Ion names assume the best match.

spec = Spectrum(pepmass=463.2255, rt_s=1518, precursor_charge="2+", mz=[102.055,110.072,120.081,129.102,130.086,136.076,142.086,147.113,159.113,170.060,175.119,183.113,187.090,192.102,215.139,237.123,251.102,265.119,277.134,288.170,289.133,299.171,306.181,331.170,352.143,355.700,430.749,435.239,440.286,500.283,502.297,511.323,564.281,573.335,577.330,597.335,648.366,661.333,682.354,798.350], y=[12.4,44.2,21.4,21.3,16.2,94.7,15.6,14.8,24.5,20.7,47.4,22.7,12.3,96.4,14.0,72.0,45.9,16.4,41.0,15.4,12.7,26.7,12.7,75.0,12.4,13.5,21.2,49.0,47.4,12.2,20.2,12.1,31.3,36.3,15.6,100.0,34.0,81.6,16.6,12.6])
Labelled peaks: 175.12 -> y1 +R, 435.24 -> y3 +M(ox)L, 564.28 -> y4 +E, 661.33 -> y5 +P, 331.17 -> y5++, 265.12 -> b2 +YT, 500.28 -> y4-CH4SO, 597.34 -> y5-CH4SO, 299.17 -> y5-CH4SO++, 237.12 -> a2, 102.06 -> immonium E, 136.08 -> immonium Y
Best match: YTPEM(ox)LR
ID confidence: 99%
Competing matches: none in contention
Error: -1.1 ppm; Intensity explained: 47%; Bonds covered: 4 of 6; Neutral mass: 924.436 Da

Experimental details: Percoll-gradient chloroplasts from rosette leaves; lysis with PreOmics iST buffer, S-trap trypsin digestion; nanoLC (EASY-nLC 1200, Aurora 25 cm C18, 160 min gradient) on Q Exactive HF, positive ESI, data-dependent top-12 MS/MS; label-free quantification. Protein digestion was performed with trypsin. Fragmentation by HCD; spectra measured on Q Exactive HF.